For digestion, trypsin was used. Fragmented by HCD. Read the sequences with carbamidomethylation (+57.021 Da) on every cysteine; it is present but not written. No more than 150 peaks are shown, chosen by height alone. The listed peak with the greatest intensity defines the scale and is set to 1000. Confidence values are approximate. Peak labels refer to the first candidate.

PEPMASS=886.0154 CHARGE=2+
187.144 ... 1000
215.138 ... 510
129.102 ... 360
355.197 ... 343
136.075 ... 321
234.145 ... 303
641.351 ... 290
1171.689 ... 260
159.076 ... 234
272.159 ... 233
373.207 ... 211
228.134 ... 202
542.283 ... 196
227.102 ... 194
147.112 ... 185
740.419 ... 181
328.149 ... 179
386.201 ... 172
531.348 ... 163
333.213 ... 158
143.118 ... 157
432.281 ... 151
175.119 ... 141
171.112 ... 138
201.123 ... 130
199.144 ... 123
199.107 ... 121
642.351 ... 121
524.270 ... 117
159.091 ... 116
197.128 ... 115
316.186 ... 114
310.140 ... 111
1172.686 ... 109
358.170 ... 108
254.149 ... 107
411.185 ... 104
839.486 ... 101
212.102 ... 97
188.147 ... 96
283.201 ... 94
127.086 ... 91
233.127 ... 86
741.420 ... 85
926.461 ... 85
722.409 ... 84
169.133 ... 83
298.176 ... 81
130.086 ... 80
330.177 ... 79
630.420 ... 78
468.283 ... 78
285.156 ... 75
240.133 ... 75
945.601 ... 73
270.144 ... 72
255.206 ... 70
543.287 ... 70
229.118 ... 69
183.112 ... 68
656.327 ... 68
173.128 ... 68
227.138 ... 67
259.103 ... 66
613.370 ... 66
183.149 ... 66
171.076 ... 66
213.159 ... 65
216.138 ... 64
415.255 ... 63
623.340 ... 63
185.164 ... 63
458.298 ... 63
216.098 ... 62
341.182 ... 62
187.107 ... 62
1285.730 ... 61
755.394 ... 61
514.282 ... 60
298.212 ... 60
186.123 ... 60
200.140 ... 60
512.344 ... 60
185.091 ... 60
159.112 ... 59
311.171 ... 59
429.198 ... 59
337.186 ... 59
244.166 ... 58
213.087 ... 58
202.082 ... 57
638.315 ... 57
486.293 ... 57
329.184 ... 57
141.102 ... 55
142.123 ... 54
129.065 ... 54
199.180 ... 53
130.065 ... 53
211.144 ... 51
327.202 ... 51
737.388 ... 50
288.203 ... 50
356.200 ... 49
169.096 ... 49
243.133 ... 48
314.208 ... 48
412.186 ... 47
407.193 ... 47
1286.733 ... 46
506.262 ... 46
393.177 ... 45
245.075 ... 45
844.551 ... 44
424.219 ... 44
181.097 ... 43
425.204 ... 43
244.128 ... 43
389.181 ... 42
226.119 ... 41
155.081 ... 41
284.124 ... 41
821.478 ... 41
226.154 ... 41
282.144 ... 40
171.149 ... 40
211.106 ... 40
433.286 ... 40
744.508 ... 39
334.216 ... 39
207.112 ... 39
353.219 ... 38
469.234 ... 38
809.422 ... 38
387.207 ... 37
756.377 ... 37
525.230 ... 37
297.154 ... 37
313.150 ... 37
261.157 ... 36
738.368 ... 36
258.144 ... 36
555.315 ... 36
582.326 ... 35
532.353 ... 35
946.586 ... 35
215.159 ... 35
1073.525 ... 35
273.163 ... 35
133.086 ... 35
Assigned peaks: y1 (147.112), y2 (234.145), y3 (333.213), y4 (432.281), y5 (531.348), y6 (630.420), y8 (844.551), y9 (945.601), y11 (1171.689), y12 (1285.730), b2 (215.138), b3 (316.186), b4 (373.207), b5 (486.293), y1-H2O (129.102), y1-NH3 (130.086), y4-NH3 (415.255), b2-H2O (197.128), b3-H2O (298.176), b4-H2O (355.197), b5-H2O (468.283), b6-H2O (582.326), a2 (187.144), a5 (458.298), int. ITG-H2O (254.149), int. ITG (272.159), int. GLN (285.156), int. VVV (298.212), int. PET-H2O (310.140), int. TLV (314.208), int. PET (328.149), int. TGLN (386.201), int. PETT (429.198), int. PETTL (542.283), int. PETTLV (641.351), a2 M+1 (188.147), int. ITG M+1 (273.163), y3 M+1 (334.216), b4-H2O M+1 (356.200), int. TGLN M+1 (387.207), y4 M+1 (433.286), y5 M+1 (532.353), int. PETTL M+1 (543.287), int. PETTLV M+1 (642.351), y11 M+1 (1172.686), y12 M+1 (1286.733)
Assignment: TITGLNPETTLVVVVSK
Estimated confidence: 99%
Modifications: none
Molecular formula: C79H139N19O26
Monoisotopic mass: 1770.0139 Da
Explained intensity: 48%
Bonds covered: 13 of 16
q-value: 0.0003
Order not fixed by the main ion series: T1-I2, P7-E8, T10-L11